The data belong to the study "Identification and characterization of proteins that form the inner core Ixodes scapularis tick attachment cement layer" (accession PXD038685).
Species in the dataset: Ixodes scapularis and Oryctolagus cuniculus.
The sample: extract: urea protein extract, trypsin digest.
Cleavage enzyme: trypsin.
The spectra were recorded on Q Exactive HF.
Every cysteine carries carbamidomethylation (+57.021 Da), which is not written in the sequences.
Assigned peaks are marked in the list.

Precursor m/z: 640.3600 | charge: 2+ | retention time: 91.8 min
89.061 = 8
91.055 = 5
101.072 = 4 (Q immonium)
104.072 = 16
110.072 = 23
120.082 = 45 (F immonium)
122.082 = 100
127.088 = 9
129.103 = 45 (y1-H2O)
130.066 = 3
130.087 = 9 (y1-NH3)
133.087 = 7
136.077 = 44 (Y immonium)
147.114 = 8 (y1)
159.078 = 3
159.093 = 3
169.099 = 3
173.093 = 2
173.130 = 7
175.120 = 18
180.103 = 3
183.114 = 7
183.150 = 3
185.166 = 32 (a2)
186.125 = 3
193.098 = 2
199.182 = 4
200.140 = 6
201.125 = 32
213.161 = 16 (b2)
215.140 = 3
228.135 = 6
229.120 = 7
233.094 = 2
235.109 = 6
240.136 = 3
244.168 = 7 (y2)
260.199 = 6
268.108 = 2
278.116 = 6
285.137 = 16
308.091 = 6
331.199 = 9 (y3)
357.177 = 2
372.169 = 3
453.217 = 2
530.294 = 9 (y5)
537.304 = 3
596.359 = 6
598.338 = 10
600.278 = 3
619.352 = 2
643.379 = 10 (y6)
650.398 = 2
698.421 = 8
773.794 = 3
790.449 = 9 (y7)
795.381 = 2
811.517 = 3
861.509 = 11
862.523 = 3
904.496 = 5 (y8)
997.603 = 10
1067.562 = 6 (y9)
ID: VLYNFLAQSPK
Confidence in the match: near certain
Close rivals: -
PTMs: none
Chemical formula: C61H94N14O16
Precursor error: +6.4 ppm
Share of listed intensity explained: 39%
Measured neutral mass: 1278.705 Da
Order not shown by the fragments: V1-L2, A7-Q8